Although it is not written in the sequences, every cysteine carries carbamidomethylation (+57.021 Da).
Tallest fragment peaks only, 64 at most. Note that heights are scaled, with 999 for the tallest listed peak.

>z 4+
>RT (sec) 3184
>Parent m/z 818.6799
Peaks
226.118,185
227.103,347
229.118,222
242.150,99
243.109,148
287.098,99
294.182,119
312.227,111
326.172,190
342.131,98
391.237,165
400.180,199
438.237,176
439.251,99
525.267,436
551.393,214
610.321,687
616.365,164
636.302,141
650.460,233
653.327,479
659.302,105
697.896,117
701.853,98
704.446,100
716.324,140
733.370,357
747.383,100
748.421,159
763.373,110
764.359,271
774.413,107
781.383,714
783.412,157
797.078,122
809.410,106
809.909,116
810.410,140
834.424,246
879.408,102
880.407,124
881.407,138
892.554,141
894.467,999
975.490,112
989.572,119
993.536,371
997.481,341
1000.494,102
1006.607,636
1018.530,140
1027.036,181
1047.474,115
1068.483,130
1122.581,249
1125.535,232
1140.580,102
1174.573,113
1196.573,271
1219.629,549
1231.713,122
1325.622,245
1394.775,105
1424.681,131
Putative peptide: KPILVVNQNPQYTSALGNDPEVIQQSGSFK - very high, 99%
Mods: none
Precursor neutral mass: 3270.690 Da
Fragment assignments:
y8	894.467
y7	781.383
y11^2	610.321
b9	1006.607
y11	1219.629
y6	653.327
y5	525.267
y9	993.536
internal PE	227.103
y7-NH3	764.359
y10	1122.581
b6	650.460
internal EV	229.118
b5	551.393
internal LGND	400.180
internal PEV	326.172
internal PQ	226.118
b19^2	1027.036
y4	438.237
b11^2	616.365
b13^2	748.421
b14-NH3^2	783.412
internal NQ	243.109
y6-NH3	636.302
b8	892.554
b19-NH3^2	1018.530
y15^2 M+1	810.410
b11	1231.713
b9-NH3	989.572
y2	294.182
b12^2	697.896
y15^2	809.909
internal LVV	312.227
y7-H2O	763.373
b12	1394.775
internal IQ	242.150
internal GND	287.098
internal DPE	342.131

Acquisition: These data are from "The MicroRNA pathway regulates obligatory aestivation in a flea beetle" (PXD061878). This sample is of Psylliodes chrysocephalus origin. Sample details: material: whole body, adult females (pool of 4). The proteins had been digested by trypsin. Spectra were recorded on Q Exactive using HCD fragmentation.